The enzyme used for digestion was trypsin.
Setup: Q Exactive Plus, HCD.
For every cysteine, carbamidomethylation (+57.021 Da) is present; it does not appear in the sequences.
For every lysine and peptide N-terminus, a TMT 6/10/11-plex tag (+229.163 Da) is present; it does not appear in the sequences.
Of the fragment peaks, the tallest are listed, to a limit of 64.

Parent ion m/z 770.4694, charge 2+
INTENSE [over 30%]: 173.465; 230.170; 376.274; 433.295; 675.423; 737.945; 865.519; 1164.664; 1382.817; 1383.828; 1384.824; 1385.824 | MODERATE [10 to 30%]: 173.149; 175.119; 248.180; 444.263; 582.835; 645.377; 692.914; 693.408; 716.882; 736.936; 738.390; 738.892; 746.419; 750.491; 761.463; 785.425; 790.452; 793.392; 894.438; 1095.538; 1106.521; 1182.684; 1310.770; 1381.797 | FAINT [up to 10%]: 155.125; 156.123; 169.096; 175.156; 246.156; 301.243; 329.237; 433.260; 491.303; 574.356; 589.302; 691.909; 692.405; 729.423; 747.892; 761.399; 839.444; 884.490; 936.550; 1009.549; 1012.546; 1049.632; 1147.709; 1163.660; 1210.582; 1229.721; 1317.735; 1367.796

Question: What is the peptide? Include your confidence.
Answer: {"YKDALDK": "99%"}

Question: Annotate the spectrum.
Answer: 376.274 y1, 491.303 y2, 675.423 y4, 790.452 y5, 1147.709 y6, 574.356 y6^2+, 750.491 b2, 865.519 b3, 936.550 b4, 1049.632 b5, 1164.664 b6, 582.835 b6^2+, 761.463 parent-18^2+, 230.170 intact tag
Probably co-isolated: VDGYETPDGK (2+, m/z 769.91): 433.295 y2, 444.263 b2, 645.377 y4, 746.419 y5, 793.392 b5, 894.438 b6, 1106.521 b8, 1210.582 y9